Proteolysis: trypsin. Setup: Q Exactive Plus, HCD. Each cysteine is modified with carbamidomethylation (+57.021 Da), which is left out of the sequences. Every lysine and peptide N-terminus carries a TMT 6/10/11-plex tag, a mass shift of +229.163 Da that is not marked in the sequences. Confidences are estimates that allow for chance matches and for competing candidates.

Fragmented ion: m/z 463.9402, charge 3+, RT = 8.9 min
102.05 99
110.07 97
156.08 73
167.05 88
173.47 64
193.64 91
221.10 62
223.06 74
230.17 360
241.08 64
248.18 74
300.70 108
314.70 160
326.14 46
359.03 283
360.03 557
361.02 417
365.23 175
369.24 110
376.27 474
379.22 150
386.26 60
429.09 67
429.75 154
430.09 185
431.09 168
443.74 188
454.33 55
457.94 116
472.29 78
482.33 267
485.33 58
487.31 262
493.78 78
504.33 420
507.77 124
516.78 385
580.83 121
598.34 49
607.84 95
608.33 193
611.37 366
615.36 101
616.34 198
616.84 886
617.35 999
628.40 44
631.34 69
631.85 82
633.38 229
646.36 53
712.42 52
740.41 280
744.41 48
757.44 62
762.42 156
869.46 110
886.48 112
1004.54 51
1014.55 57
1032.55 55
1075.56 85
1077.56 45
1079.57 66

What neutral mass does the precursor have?
1388.799 Da, the result of (m/z minus 1.00728) times 3.

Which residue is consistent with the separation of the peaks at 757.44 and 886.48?
gap=129.04; residue=glutamate (E); residue mass=129.04

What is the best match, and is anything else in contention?
  RLEEEQK 99%

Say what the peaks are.
y1+ 376.27, y2+ 504.33, b3-NH3+ 611.37, whole tag 230.17, b4-NH3+ 740.41, b2-NH3+ 482.33, y2-NH3+ 487.31, y3+ 633.38, y3-NH3+ 616.34, b5++ 443.74, b3++ 314.70, y4+ 762.42, b4++ 379.22, b6++ 507.77, p-H2O+++ 457.94, b5+ 886.48, b5-NH3+ 869.46, y3-H2O+ 615.36, immonium E 102.05, b1++ 193.64, b4+ 757.44, b6+ 1014.55, y6+ 1004.54, y4-H2O+ 744.41, b3+ 628.40

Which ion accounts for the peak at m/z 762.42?
The annotation at m/z 762.42 is y4+, which stands for the last 4 residues (EEQK), charge 1+.

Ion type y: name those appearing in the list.
y1, y2, y3, y4 and y6.